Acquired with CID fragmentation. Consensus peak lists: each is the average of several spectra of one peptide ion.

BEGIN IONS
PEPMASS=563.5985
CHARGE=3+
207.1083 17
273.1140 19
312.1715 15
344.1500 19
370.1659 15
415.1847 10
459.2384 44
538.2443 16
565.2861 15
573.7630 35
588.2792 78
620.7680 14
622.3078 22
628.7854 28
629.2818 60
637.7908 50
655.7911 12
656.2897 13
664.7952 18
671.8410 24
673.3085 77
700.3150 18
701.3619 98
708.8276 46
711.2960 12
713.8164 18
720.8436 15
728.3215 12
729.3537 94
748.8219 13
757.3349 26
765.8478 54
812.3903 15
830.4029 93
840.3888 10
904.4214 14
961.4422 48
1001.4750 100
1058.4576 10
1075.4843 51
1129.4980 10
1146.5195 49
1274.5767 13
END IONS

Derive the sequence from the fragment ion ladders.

The 3+ precursor at m/z 563.5985 corresponds to a neutral mass of 1687.774 Da.

y series, reading in from the C-terminus, initial value water plus a proton (19.018):
y2 312.1715: +293.1537 = a gap that could be H + R
y3 459.2384: +147.0669 = F
y4 588.2792: +129.0408 = E
y5 701.3619: +113.0827 = L/I
y6 830.4029: +129.0410 = E
y7 961.4422: +131.0393 = M
y8 1075.4843: +114.0421 = N
y9 1146.5195: +71.0352 = A
y10 1274.5767: +128.0572 = Q
Last y ion to whole peptide (MH+): 414.20 = an unresolved gap

b series | from N-terminus | start H+ (1.007):
b 273.1140: +272.1067 = an unresolved gap
b 344.1500: +71.0360 = A
b 415.1847: +71.0347 = A
b 728.3215: +313.1368 = an unresolved gap

Partial sequence: <gap 272.1067>AAQANMELEF<gap 293.1537>. I and L are not distinguished.

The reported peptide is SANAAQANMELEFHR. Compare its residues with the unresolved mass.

272.1067 Da is SAN, whose residues add up to 272.112.
293.1537 Da is HR, whose residues add up to 293.160.
Whole peptide: calculated 1687.774 Da, measured 1687.774.

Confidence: secure
Peak annotations: 273.1140 b3, 312.1715 y2, 344.1500 b4, 415.1847 b5, 459.2384 y3, 538.2443 y8++, 573.7630 y9++, 588.2792 y4, 628.7854 y10-H2O++, 629.2818 y10-NH3++, 637.7908 y10++, 664.7952 y11-NH3++, 673.3085 y11++, 700.3150 y12-NH3++, 701.3619 y5, 708.8276 y12++, 711.2960 b8-NH3, 728.3215 b8, 748.8219 b14-H2O++, 757.3349 y13-NH3++, 765.8478 y13++, 812.3903 y6-H2O, 830.4029 y6, 961.4422 y7, 1058.4576 y8-NH3, 1075.4843 y8, 1129.4980 y9-NH3, 1146.5195 y9, 1274.5767 y10